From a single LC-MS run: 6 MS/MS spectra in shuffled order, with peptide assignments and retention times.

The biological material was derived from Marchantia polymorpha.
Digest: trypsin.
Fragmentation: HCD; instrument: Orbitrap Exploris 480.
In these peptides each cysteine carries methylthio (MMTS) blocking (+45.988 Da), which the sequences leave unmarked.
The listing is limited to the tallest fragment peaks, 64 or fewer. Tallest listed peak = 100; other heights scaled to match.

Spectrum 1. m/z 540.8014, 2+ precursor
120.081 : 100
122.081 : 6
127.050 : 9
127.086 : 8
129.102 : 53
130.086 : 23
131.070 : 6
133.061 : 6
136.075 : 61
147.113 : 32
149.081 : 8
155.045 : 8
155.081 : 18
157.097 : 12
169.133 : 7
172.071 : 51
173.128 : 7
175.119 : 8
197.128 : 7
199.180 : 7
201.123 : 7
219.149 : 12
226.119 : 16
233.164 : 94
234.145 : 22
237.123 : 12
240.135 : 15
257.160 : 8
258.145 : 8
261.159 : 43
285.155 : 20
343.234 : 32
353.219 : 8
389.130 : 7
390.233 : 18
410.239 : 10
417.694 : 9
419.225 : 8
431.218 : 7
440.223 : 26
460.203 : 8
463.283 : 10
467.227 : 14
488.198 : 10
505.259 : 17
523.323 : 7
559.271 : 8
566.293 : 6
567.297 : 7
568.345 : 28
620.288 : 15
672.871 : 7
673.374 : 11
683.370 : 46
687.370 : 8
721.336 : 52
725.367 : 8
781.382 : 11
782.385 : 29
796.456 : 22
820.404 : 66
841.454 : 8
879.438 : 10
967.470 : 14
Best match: GNLLDGPAPVK
Probability correct: 90%
Fragment assignments: 129.102 = y1-H2O | 130.086 = y1-NH3 | 147.113 = y1 | 155.045 = b2-NH3 | 172.071 = b2 | 226.119 = int GPA | 257.160 = a3 | 285.155 = b3 | 343.234 = y3 | 568.345 = y6 | 683.370 = y7 | 796.456 = y8
Eluted at 60.1 min

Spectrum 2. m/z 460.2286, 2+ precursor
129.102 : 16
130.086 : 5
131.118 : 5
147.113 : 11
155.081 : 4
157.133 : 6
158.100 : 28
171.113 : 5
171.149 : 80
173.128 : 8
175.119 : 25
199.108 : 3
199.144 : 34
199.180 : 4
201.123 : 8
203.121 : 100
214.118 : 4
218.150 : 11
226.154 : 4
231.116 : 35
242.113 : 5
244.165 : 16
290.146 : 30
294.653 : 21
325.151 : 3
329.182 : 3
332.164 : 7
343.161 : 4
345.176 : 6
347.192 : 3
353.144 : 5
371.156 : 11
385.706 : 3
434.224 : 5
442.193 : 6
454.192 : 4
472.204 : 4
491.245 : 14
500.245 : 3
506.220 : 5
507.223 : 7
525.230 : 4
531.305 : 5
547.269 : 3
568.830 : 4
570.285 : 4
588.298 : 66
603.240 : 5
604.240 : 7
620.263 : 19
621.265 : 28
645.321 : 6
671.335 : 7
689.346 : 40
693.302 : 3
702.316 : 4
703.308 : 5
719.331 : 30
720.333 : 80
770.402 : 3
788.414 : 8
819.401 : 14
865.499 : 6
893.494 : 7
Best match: MVTPGSEAK
Probability correct: 99%
Fragment assignments: 129.102 = y1-H2O | 130.086 = y1-NH3 | 147.113 = y1 | 201.123 = y2-NH3 | 203.121 = a2 | 218.150 = y2 | 231.116 = b2 | 242.113 = int PGS | 294.653 = y6++ | 329.182 = y3-H2O | 332.164 = b3 | 343.161 = int TPGS | 345.176 = y7++ | 347.192 = y3 | 371.156 = int PGSE | 385.706 = y8-H2O++ | 434.224 = y4 | 442.193 = int PGSEA | 491.245 = y5 | 570.285 = y6-H2O | 588.298 = y6 | 671.335 = y7-H2O | 689.346 = y7 | 702.316 = b7 | 770.402 = y8-H2O | 788.414 = y8
Eluted at 25.9 min

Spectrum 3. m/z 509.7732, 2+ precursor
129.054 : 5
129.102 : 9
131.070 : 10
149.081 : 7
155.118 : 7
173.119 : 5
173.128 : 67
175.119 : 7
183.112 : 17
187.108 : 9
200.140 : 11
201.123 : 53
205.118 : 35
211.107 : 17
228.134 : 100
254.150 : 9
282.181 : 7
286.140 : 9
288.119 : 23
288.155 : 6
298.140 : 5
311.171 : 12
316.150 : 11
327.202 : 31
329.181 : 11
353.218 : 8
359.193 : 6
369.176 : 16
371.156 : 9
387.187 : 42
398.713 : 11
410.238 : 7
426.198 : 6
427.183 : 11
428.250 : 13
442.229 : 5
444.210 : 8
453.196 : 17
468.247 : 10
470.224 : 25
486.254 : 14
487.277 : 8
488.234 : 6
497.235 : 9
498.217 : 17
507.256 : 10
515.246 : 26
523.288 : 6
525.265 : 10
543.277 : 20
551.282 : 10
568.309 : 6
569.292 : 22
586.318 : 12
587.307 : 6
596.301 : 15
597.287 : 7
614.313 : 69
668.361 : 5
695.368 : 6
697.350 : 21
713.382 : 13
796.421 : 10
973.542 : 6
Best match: VQVTDAVTVS
Probability correct: 99%
Fragment assignments: 187.108 = y2-H2O | 200.140 = a2 | 205.118 = y2 | 211.107 = b2-NH3 | 228.134 = b2 | 286.140 = int DAV | 288.119 = int TDA | 288.155 = y3-H2O | 298.140 = int VTD-H2O | 311.171 = int QVT-H2O | 316.150 = int VTD | 327.202 = b3 | 329.181 = int QVT | 387.187 = int VTDA | 410.238 = b4-H2O | 428.250 = b4 | 444.210 = int QVTD | 525.265 = b5-H2O | 543.277 = b5 | 586.318 = a6 | 596.301 = b6-H2O | 597.287 = b6-NH3 | 614.313 = b6 | 695.368 = b7-H2O | 713.382 = b7 | 796.421 = b8-H2O
Eluted at 66.1 min

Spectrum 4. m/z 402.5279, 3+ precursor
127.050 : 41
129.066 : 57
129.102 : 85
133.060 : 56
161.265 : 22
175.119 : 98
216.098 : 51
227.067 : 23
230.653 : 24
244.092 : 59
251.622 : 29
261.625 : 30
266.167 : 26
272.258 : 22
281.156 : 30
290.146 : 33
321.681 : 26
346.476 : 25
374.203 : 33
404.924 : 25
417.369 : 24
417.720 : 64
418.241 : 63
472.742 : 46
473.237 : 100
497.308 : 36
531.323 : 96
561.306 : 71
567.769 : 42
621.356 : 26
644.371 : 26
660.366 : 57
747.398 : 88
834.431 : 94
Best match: AGDQSSEIKDR
Probability correct: 99%
Fragment assignments: 129.066 = b2 | 175.119 = y1 | 216.098 = a3 | 244.092 = b3 | 266.167 = y4++ | 290.146 = y2 | 321.681 = y5-H2O++ | 374.203 = y6++ | 417.720 = y7++ | 418.241 = y3 | 472.742 = y8-H2O++ | 473.237 = y8-NH3++ | 531.323 = y4 | 567.769 = y10++ | 660.366 = y5 | 747.398 = y6 | 834.431 = y7
Eluted at 16.0 min

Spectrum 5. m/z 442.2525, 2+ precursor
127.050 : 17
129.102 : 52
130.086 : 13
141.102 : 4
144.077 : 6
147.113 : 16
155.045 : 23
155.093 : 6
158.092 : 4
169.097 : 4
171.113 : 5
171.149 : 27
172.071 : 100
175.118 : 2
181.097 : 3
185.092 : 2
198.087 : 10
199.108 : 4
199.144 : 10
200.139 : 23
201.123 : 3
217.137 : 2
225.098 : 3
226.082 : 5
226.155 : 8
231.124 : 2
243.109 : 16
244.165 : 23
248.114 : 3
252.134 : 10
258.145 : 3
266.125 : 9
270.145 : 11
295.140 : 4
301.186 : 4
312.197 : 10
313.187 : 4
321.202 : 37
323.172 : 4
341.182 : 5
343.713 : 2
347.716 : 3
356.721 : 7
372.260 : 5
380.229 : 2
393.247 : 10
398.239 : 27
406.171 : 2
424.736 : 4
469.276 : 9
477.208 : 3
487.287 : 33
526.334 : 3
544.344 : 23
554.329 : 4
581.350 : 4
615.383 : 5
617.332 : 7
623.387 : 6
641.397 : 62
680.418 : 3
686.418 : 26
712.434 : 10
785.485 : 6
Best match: GNAPTAKPK
Probability correct: 99%
Fragment assignments: 129.102 = y1-H2O | 130.086 = y1-NH3 | 141.102 = int AP-CO | 144.077 = a2 | 147.113 = y1 | 155.045 = b2-NH3 | 169.097 = int AP | 171.113 = int PT-CO | 172.071 = b2 | 181.097 = int PT-H2O | 199.108 = int PT | 200.139 = int AK | 225.098 = b3-H2O | 226.082 = b3-NH3 | 226.155 = y2-H2O | 243.109 = b3 | 244.165 = y2 | 252.134 = int APT-H2O | 270.145 = int APT | 301.186 = int TAK | 312.197 = y6-H2O++ | 321.202 = y6++ | 341.182 = int APTA | 347.716 = y7-H2O++ | 356.721 = y7++ | 372.260 = y3 | 398.239 = int PTAK | 526.334 = y5-H2O | 544.344 = y5 | 623.387 = y6-H2O | 641.397 = y6 | 712.434 = y7
Eluted at 19.4 min

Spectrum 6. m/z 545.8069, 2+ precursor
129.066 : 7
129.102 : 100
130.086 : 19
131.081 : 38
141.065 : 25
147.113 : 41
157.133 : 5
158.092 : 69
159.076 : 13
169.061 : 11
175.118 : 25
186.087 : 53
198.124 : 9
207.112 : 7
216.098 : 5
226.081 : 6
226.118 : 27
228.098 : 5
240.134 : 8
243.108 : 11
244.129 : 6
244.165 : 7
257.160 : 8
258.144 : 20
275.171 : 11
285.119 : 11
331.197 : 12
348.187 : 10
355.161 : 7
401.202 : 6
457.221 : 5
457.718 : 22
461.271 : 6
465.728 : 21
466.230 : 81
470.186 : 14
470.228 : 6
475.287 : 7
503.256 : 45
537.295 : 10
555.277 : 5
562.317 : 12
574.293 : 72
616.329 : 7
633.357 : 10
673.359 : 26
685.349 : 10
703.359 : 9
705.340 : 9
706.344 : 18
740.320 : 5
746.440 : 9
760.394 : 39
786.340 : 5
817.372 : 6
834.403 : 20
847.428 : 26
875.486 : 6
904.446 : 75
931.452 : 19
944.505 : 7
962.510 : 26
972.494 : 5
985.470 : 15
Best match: KSELASSIQK
Probability correct: 99%
Fragment assignments: 129.102 = y1-H2O | 130.086 = y1-NH3 | 147.113 = y1 | 198.124 = b2-H2O | 257.160 = y2-H2O | 258.144 = y2-NH3 | 275.171 = y2 | 475.287 = y4 | 537.295 = parent-NH3++ | 562.317 = y5 | 616.329 = b6 | 633.357 = y6 | 685.349 = b7-H2O | 703.359 = b7 | 746.440 = y7 | 875.486 = y8 | 944.505 = b9 | 962.510 = y9
Eluted at 24.6 min